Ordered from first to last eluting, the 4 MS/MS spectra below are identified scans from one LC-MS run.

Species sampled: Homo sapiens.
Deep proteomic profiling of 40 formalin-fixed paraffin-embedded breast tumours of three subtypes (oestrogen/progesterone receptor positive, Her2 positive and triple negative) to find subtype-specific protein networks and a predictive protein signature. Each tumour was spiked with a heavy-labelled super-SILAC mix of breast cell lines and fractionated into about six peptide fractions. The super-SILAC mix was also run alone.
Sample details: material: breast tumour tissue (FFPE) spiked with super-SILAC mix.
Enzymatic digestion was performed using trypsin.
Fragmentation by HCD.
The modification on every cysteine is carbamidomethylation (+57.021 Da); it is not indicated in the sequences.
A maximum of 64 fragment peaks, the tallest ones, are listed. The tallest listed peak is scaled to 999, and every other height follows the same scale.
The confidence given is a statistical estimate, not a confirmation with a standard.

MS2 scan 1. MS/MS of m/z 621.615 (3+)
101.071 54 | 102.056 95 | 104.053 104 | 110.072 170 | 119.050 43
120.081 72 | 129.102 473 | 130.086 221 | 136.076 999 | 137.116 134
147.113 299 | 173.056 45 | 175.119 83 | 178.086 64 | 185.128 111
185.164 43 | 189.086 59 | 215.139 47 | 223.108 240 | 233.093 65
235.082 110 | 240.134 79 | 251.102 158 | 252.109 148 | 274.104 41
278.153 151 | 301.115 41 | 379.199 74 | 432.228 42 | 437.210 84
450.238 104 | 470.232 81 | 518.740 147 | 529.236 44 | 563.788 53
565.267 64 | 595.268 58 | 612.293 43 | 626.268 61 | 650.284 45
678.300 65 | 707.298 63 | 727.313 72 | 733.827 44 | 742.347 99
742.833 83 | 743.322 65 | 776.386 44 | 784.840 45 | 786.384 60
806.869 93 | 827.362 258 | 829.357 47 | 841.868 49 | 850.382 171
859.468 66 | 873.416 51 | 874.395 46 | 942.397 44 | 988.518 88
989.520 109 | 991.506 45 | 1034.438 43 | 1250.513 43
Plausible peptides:
#1 YSEKQERN(deam)FDDATMK (prob. 95%)
From protein: Calponin-2 (CNN2, Q99439)
Protein's organism: Homo sapiens
Order taken from the database: Q5-R7, F9-D10
Matched peaks:
m/z 101.071: immonium Q
m/z 102.056: immonium E
m/z 104.053: immonium M
m/z 120.081: immonium F
m/z 129.102: y1-H2O
m/z 130.086: y1-NH3
m/z 136.076: immonium Y
m/z 147.113: y1
m/z 223.108: a2
m/z 233.093: b2-H2O
m/z 251.102: b2
m/z 278.153: y2
m/z 379.199: y3
m/z 432.228: y4-H2O
m/z 450.238: y4
m/z 518.740: b8++
m/z 529.236: int QERN(deam)
m/z 565.267: y5
m/z 678.300: y11++
m/z 707.298: b11++
m/z 733.827: b12-H2O++
m/z 742.347: y12++
m/z 784.840: b13-NH3++
m/z 806.869: y13++
m/z 827.362: y7
m/z 841.868: y14-NH3++
m/z 850.382: y14++
m/z 942.397: y8

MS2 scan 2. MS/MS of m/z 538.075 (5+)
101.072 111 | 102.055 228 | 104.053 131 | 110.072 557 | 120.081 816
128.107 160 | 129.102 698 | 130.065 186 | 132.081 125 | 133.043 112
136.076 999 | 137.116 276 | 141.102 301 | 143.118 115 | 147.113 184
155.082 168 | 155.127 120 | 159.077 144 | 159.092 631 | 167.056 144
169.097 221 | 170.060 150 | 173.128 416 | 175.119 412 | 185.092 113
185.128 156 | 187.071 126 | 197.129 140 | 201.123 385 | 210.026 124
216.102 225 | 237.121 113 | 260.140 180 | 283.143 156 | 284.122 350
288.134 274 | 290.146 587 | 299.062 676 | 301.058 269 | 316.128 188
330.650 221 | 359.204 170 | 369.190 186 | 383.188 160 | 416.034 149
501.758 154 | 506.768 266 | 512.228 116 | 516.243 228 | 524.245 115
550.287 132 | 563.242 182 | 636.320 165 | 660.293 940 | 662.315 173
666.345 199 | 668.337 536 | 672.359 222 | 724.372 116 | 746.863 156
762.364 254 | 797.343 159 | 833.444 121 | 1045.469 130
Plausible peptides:
#1 VTWEPAPGEVKGYKVTFHPTGDDR (prob. 90%)
From protein: Collagen alpha-1(XII) chain (COL12A1, Q99715)
Protein's organism: Homo sapiens
Order taken from the database: V1-T2, W3-E4, P5-A6, P7-K11, G12-V15, T16-H18, T20-D22
Matched peaks:
m/z 102.055: immonium E
m/z 110.072: immonium H
m/z 120.081: immonium F
m/z 136.076: immonium Y
m/z 141.102: int PA-CO
m/z 155.082: int PG
m/z 159.077: int TG
m/z 159.092: immonium W
m/z 169.097: int PA
m/z 173.128: a2
m/z 175.119: y1
m/z 187.071: int GE
m/z 201.123: b2
m/z 260.140: int TW-CO
m/z 284.122: int PGE
m/z 288.134: int TW
m/z 290.146: y2
m/z 316.128: int WE
m/z 330.650: y6++
m/z 359.204: a3
m/z 369.190: b3-H2O
m/z 516.243: b4
m/z 563.242: y5
m/z 660.293: y6
m/z 668.337: y18+++
m/z 724.372: y20+++
m/z 746.863: y13++
m/z 1045.469: y9

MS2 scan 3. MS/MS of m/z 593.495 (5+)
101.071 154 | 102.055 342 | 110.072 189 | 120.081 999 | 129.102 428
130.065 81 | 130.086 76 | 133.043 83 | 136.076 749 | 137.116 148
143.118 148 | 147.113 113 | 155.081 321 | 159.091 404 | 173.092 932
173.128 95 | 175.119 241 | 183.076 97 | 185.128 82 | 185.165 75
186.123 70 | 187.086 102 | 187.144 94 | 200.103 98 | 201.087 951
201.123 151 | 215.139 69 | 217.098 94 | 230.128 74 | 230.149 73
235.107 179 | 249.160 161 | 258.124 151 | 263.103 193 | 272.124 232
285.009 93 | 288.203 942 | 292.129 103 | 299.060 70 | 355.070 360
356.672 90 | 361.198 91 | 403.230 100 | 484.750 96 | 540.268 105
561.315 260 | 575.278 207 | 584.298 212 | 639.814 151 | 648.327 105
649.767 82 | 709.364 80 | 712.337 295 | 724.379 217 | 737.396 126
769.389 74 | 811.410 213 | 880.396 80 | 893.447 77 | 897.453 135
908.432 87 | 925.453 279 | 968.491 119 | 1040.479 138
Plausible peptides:
#1 AEAEAWYQTKFETLQAQAGKHGDDLR (prob. 99%)
From protein: Keratin, type II cytoskeletal 7 (KRT7, P08729)
Protein's organism: Homo sapiens
Order taken from the database: A1-E2, E4-W6, Y7-K10, F11-L14, A16-Q17, G19-K20, G22-D23
Matched peaks:
m/z 101.071: immonium Q
m/z 102.055: immonium E
m/z 110.072: immonium H
m/z 120.081: immonium F
m/z 136.076: immonium Y
m/z 159.091: immonium W
m/z 173.092: a2
m/z 175.119: y1
m/z 183.076: b2-H2O
m/z 186.123: int GK
m/z 187.144: int TL-CO
m/z 200.103: int QA
m/z 201.087: b2
m/z 215.139: int TL
m/z 230.128: int AW-CO
m/z 230.149: int TK
m/z 258.124: int AW
m/z 272.124: b3
m/z 288.203: y2
m/z 292.129: int YQ
m/z 356.672: y6++
m/z 403.230: y3
m/z 484.750: y9++
m/z 540.268: y10-NH3++
m/z 575.278: y5
m/z 584.298: y11++
m/z 639.814: y12-NH3++
m/z 648.327: y12++
m/z 712.337: y6
m/z 769.389: y20+++
m/z 893.447: y16++
m/z 897.453: y8
m/z 968.491: y9

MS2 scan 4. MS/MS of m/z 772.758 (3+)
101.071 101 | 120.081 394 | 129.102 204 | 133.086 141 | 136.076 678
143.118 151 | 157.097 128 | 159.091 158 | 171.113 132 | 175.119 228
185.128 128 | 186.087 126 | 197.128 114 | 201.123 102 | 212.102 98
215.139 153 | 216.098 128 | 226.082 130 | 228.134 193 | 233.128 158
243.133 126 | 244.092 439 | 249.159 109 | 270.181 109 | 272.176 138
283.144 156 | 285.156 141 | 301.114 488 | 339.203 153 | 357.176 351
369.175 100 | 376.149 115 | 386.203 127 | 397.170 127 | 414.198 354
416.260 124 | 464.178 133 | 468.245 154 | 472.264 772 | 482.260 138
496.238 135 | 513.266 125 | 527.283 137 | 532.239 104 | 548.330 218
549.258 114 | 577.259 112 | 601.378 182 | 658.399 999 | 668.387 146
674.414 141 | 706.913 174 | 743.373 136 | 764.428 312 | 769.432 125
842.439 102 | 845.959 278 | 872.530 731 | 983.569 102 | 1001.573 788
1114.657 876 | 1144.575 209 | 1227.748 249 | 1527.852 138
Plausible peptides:
#1 VGLNELYN(deam)GQILETIGGKQLR (prob. 99%)
From protein: Periostin (POSTN, Q15063)
Protein's organism: Homo sapiens
Order taken from the database: V1-G2, N4-E5, G9-Q10, T14-I15, G17-K18, Q19-L20
Matched peaks:
m/z 101.071: immonium Q
m/z 129.102: a2
m/z 136.076: immonium Y
m/z 143.118: int GL-CO
m/z 157.097: b2
m/z 171.113: int GL
m/z 175.119: y1
m/z 186.087: int GQ
m/z 197.128: int TI-H2O
m/z 215.139: int TI
m/z 216.098: int NE-CO
m/z 226.082: int NE-H2O
m/z 228.134: int LN
m/z 243.133: int EL
m/z 244.092: int NE
m/z 270.181: b3
m/z 285.156: int GLN
m/z 301.114: int N(deam)GQ
m/z 357.176: int LNE
m/z 414.198: int GLNE
m/z 416.260: y3
m/z 464.178: int YN(deam)GQ
m/z 496.238: b5-NH3
m/z 513.266: b5
m/z 601.378: y5
m/z 658.399: y6
m/z 706.913: y13++
m/z 764.428: y14++
m/z 845.959: y15++
m/z 872.530: y8
m/z 983.569: y9-H2O
m/z 1001.573: y9
m/z 1114.657: y10
m/z 1227.748: y11
m/z 1527.852: y14